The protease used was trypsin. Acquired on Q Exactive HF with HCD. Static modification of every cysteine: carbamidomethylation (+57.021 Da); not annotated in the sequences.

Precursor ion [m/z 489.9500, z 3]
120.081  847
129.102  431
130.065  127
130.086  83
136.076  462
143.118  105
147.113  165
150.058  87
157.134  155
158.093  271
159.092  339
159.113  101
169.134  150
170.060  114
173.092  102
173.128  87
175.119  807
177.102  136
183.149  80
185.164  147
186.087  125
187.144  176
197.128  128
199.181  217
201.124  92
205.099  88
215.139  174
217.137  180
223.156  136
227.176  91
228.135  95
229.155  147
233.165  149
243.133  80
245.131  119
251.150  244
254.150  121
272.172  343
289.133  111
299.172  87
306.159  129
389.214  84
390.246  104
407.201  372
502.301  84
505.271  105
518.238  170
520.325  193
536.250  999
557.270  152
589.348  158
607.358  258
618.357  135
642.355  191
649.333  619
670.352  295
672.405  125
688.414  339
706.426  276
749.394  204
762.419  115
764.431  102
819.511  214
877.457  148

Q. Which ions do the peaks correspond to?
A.
- y1, 175.119
- y2, 306.159
- y4, 536.250
- y5, 649.333
- y6, 762.419
- b5, 520.325
- b6, 607.358
- b7, 706.426
- b8, 819.511
- y1-NH3, 158.093
- y2-NH3, 289.133
- y4-H2O, 518.238
- b6-H2O, 589.348
- b7-H2O, 688.414
- a2, 129.102
- internal LS-CO, 173.128
- internal LI-CO, 199.181
- internal LS, 201.124
- internal IE-CO, 215.139
- internal LH-CO, 223.156
- internal LI, 227.176
- internal IE, 243.133
- internal LH, 251.150

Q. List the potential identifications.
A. GVLHLSVLIETMR, 99%

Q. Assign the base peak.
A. The identity of the m/z 536.250 peak is y4: the last 4 residues (ETMR), charge 1+.

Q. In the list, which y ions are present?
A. y1, y2, y4, y5 and y6.

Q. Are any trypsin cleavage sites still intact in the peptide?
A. Missed sites: 0.

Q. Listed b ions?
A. b5, b6, b7 and b8.